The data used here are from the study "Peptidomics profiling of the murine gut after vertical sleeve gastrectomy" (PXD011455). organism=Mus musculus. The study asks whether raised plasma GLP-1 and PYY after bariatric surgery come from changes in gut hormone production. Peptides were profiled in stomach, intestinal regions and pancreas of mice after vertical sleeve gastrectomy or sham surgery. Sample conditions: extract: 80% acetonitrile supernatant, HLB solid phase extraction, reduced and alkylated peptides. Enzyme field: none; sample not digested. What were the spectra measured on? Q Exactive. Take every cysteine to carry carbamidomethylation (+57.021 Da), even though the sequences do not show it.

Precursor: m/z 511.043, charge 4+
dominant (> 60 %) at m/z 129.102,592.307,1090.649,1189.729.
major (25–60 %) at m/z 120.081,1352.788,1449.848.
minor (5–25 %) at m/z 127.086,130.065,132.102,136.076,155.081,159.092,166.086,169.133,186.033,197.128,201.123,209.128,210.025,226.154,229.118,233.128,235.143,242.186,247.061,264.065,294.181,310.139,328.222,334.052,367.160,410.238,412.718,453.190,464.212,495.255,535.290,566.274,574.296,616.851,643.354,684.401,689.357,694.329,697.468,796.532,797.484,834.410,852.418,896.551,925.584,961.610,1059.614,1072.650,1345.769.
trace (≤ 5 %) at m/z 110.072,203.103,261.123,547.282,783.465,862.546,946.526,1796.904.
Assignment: KPPPDGPYVEVVRTVLKF, 99%
Calculated monoisotopic mass: 2040.1408 Da
Share of listed intensity explained: 59%
Bonds covered: 10 of 17
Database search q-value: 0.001
Protein: Glutathione S-transferase A4 (Gsta4, P24472)
Protein positions: 205-222
Protein's organism: Mus musculus
Precursor neutral mass: 2040.143 Da
Order taken from the database: K1-P2, P3-D5, V12-L16
Assignments:
y1	166.086
y2	294.181
y7	862.546
y8	961.610
y9	1090.649
y10	1189.729
y11	1352.788
y12	1449.848
b2	226.154
b5	535.290
b6	592.307
b7	689.357
b8	852.418
y9-H2O	1072.650
b2-NH3	209.128
b6-H2O	574.296
b8-H2O	834.410
internal-GP-CO	127.086
internal-GP	155.081
internal-TV	201.123
internal-VE	229.118
internal-PY-CO	233.128
internal-LK	242.186
internal-PY	261.123
internal-PPD	310.139
internal-PPDG	367.160
internal-PPPDG	464.212
F immonium	120.081
Y immonium	136.076